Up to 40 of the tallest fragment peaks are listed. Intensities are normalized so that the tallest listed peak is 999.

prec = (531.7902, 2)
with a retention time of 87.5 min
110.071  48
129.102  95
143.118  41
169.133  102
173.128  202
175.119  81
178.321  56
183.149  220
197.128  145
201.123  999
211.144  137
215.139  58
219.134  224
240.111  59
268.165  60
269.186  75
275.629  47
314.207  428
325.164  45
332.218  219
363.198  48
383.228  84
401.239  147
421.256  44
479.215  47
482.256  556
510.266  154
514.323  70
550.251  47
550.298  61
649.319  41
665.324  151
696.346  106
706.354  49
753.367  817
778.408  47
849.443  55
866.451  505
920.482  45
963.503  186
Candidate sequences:
1) VPLGWFTSR - confident, 99%
PTMs: none; Elemental formula: C51H75N13O12; Precursor mass error: +0.0 ppm; Intensity explained: 47%; Backbone bonds with an ion: 7 of 8; Residues the ladder does not order: T7-S8
Ion assignments:
110.071  48 ?
129.102  95 ?
143.118  41 ?
169.133  102 a2
173.128  202 ?
175.119  81 y1
178.321  56 ?
183.149  220 int(PL-28)
197.128  145 b2
201.123  999 ?
211.144  137 int(PL)
215.139  58 ?
219.134  224 ?
240.111  59 ?
268.165  60 int(PLG)
269.186  75 ?
275.629  47 ?
314.207  428 ?
325.164  45 ?
332.218  219 ?
363.198  48 y3
383.228  84 ?
401.239  147 ?
421.256  44 ?
479.215  47 ?
482.256  556 y8^2
510.266  154 y4
514.323  70 ?
550.251  47 ?
550.298  61 ?
649.319  41 ?
665.324  151 ?
696.346  106 y5
706.354  49 ?
753.367  817 y6
778.408  47 ?
849.443  55 ?
866.451  505 y7
920.482  45 ?
963.503  186 y8
Probably co-isolated: HFGHAVISKPMAAIDEVFR, 4+, precursor 532.03. Ions: y3 421.26, b4 479.22, b5 550.25, y4 550.30, b6 649.32, y5 665.32, y6 778.41, y7 849.44, y8 920.48

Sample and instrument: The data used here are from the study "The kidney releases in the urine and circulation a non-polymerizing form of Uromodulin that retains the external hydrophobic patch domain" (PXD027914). Conditions of this sample: organism: Homo sapiens; method: Orbitrap Fusion Lumos, trypsin digest, EThcD. Cleavage enzyme: trypsin. Peptide fragmentation: HCD.